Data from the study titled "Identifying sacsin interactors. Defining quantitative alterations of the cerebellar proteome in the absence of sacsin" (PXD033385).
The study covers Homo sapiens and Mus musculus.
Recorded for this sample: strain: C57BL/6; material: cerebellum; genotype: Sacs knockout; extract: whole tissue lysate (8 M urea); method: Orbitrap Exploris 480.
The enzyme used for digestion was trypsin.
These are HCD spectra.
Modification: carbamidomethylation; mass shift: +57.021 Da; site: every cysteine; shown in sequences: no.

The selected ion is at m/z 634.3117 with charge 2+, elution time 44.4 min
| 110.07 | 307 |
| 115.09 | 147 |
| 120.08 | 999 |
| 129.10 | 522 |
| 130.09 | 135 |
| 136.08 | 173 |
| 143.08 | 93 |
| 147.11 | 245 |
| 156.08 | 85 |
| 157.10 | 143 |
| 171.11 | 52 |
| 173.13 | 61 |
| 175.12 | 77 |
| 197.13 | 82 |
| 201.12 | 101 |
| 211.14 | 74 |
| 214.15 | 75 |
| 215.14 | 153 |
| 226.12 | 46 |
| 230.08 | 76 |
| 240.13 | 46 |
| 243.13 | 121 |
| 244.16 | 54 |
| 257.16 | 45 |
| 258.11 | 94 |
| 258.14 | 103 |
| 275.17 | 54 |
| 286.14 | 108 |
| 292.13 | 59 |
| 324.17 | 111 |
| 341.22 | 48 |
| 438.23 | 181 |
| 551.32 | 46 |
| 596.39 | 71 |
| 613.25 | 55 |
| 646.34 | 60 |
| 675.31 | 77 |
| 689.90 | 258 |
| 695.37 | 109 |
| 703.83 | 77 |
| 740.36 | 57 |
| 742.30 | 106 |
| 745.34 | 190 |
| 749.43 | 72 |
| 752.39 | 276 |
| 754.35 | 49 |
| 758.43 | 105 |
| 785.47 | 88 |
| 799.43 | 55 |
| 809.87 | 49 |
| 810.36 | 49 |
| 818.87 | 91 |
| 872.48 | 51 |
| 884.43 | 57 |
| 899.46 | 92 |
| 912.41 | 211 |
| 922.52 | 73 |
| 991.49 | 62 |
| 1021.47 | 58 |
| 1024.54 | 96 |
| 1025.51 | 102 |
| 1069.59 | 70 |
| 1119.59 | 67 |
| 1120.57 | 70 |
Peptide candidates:
- ELLGLEDSSPAH	almost certain
Mods: none | Formula: C54H86N14O21 | Calculated monoisotopic mass: 1266.6092 Da | Mass error: -0.3 ppm | Intensity explained: 16% | Protein: PiggyBac transposable element-derived protein 5 (Pgbd5, D3YZI9) | Location: 512-523 | Organism: Mus musculus
Peak identities: {"110.07": "imm(H)", "912.41": "y_9", "215.14": "a_2", "243.13": "b_2", "324.17": "y_3", "742.30": "y_7", "156.08": "y_1", "1120.57": "y_11-H2O", "613.25": "y_6"}